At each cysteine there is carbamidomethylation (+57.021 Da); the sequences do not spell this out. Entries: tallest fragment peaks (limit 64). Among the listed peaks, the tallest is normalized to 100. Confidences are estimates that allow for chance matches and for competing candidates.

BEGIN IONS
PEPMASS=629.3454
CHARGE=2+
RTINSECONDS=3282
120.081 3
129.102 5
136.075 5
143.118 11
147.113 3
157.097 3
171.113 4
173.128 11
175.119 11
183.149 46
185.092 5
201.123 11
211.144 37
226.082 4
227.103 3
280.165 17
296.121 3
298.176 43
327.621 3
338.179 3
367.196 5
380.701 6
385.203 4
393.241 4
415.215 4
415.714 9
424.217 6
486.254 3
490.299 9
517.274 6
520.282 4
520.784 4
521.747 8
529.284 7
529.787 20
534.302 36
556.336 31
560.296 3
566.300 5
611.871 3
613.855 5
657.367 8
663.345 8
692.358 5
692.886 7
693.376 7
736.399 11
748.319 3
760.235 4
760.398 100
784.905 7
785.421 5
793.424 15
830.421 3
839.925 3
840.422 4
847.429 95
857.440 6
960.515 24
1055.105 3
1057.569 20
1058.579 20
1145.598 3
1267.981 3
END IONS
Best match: LSPLSPEPVYR
Estimated confidence: 99%
Competing matches: -
Modified residues: none; Formula: C58H92N14O17; Mass error: -0.2 ppm; Matched intensity: 69%; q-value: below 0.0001; Organism: Mus musculus; Precursor neutral mass: 1256.676 Da
Annotated peaks: 760.398 [y6], 847.429 [y7], 183.149 [internal-PL-CO], 298.176 [b3], 211.144 [internal-PL], 534.302 [y4], 960.515 [y8], 1058.579 [y9 M+1], 1057.569 [y9], 280.165 [b3-H2O], 175.119 [y1], 201.123 [b2], 173.128 [a2], 663.345 [y5], 529.284 [y9++], 380.701 [y6++], 424.217 [y7++], 517.274 [y4-NH3], 136.075 [immonium Y], 185.092 [internal-SP], 520.784 [y9-H2O++ M+1], 415.215 [y7-H2O++], 520.282 [y9-H2O++], 227.103 [internal-PE], 157.097 [internal-SP-CO], 338.179 [y2]

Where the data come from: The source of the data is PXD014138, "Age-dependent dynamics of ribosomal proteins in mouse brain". The sample was obtained from Mus musculus. Recorded for this sample: strain: CD-1 IGS. enzyme=trypsin. Data acquired on Orbitrap Fusion.